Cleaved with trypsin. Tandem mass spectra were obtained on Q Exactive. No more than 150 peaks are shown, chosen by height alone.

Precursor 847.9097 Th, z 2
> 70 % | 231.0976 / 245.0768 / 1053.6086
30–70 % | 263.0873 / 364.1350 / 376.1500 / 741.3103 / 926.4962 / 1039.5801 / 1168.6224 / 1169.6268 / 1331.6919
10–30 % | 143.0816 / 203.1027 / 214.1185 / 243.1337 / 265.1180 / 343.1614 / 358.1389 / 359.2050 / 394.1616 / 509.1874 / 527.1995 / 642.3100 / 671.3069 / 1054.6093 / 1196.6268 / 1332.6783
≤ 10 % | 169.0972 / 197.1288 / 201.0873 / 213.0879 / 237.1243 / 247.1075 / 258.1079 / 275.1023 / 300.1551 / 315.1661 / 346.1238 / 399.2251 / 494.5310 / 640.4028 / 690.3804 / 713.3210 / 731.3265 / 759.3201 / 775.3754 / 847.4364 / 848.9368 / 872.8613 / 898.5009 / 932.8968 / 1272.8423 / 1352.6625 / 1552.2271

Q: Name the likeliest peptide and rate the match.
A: AAAEGELKGVLEYTED 99%

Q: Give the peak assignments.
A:
* 143.0816 = b2
* 201.0873 = AE internal
* 203.1027 = TE-28 internal
* 213.0879 = TE-18 internal
* 214.1185 = b3
* 231.0976 = TE internal
* 237.1243 = YT-28 internal
* 243.1337 = EL internal
* 245.0768 = y2-18
* 247.1075 = YT-18 internal
* 258.1079 = AEG internal
* 263.0873 = y2
* 265.1180 = YT internal
* 300.1551 = GEL internal
* 315.1661 = a4
* 343.1614 = b4
* 346.1238 = y3-18
* 364.1350 = y3
* 376.1500 = EYT-18 internal
* 394.1616 = EYT internal
* 399.2251 = GVLE internal
* 509.1874 = y4-18
* 527.1995 = y4
* 642.3100 = b7
* 898.5009 = a10
* 926.4962 = b10
* 1039.5801 = b11
* 1168.6224 = b12
* 1169.6268 = b12+i
* 1331.6919 = b13
* 1352.6625 = y12

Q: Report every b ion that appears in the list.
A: b2, b3, b4, b7, b10, b11, b12 and b13.

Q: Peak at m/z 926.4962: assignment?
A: Ion b10 is the peak at m/z 926.4962: the first 10 residues (AAAEGELKGV), charge 1+.

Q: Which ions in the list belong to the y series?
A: y2, y3, y4 and y12.

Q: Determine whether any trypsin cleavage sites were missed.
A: 1, on the C-terminal side of K8.